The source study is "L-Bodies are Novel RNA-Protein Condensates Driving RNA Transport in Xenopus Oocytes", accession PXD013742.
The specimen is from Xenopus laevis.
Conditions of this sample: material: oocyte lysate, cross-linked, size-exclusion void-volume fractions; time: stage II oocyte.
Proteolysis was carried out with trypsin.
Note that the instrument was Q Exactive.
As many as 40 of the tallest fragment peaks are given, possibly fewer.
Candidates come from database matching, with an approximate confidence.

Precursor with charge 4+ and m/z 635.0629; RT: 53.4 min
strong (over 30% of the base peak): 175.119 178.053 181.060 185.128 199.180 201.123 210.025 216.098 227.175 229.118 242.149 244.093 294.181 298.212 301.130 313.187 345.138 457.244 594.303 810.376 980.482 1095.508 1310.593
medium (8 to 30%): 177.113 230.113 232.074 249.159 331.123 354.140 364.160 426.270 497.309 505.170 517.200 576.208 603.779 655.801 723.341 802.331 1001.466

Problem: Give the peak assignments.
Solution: 185.128 b2 | 201.123 LS internal | 810.376 y6 | 242.149 LQ internal | 1095.508 y9 | 980.482 y8 | 594.303 y4 | 294.181 y2 | 457.244 y3 | 216.098 SQ internal | 199.180 LL-CO internal | 229.118 DL internal | 313.187 LQA internal | 244.093 QD internal | 227.175 LL internal | 298.212 b3 | 301.130 HY internal | 1310.593 y11 | 345.138 TQD internal | 354.140 SEH internal | 497.309 b5 | 426.270 b4 | 655.801 y11(2+) | 331.123 SQD internal | 1001.466 b9 | 505.170 C(+57.02)TQD internal | 517.200 SEHY internal | 232.074 AC(+57.02) internal | 230.113 TQ internal | 603.779 y10-NH3(2+) | 723.341 y5

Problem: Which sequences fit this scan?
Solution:
#1 ALLQAC(+57.02)TQDLLSQDGLSEHYFK	high, 99%

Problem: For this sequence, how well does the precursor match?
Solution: Using the theoretical m/z of 635.0640, one obtains an error of -1.7 ppm.

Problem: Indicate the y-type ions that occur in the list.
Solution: y2, y3, y4, y5, y6, y8, y9 and y11.

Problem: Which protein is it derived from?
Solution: Cytoplasmic polyadenylation element-binding protein 1-B (cpeb1-b, Q52KN7), residues 376 to 397.

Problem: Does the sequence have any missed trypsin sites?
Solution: The peptide contains none.